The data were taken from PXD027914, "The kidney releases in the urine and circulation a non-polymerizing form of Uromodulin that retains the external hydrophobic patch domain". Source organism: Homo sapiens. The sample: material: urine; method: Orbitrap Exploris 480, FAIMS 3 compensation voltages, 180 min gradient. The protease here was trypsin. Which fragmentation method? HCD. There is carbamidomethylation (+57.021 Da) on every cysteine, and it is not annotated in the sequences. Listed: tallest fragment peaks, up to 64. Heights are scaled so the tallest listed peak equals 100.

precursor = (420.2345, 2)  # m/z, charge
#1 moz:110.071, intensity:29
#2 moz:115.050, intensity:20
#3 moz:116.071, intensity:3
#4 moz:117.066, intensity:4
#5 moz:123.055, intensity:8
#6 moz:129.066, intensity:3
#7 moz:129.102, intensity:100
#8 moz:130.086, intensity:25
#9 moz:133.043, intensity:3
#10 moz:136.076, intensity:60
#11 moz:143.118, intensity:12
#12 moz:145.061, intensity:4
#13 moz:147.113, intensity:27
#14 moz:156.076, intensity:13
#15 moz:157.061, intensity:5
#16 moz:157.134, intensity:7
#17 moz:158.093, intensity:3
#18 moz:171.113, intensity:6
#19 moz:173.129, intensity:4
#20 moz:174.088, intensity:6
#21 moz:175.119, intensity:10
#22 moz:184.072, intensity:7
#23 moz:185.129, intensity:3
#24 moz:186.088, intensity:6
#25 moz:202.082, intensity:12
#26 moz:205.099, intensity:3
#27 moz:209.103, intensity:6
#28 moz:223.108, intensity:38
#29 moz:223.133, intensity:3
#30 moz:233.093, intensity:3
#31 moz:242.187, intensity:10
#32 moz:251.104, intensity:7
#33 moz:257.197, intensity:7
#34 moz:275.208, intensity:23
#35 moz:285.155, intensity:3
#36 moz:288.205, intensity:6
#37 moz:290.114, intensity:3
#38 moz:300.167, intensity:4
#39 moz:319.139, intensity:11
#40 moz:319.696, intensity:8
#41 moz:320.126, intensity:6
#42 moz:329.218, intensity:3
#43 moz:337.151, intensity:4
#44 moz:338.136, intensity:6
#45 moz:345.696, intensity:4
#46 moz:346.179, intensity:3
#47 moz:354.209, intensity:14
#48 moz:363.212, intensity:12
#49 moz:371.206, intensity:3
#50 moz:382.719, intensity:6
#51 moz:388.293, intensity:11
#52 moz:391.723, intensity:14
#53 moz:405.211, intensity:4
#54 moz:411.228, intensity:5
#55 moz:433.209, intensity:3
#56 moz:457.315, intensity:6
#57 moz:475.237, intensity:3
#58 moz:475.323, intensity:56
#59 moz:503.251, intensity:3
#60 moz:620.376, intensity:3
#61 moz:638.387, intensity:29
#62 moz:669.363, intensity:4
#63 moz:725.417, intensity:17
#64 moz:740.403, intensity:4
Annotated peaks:
b2 115.050
int. GS-28 117.066
y1-18 129.102
y1-17 130.086
imm Y 136.076
int. GS 145.061
y1 147.113
a3 174.088
b3-18 184.072
b3 202.082
int. SY-28 223.108
int. SY-18 233.093
int. LK 242.187
int. SY 251.104
y2-18 257.197
y2 275.208
y5(2+) 319.696
int. SYS-18 320.126
int. SLK 329.218
int. SYS 338.136
y6-18(2+) 354.209
y6(2+) 363.212
y7-18(2+) 382.719
y3 388.293
y7(2+) 391.723
prec-18(2+) 411.228
y4-18 457.315
y4 475.323
y5-18 620.376
y5 638.387
y6 725.417
Sequences that fit:
1. GGSYSLKK, near certain
Formula: C37H62N10O12
Mass error: -0.5 ppm
Source protein: Angiopoietin-related protein 2 (ANGPTL2, Q9UKU9)
Protein positions: 473-480
Measured neutral mass: 838.454 Da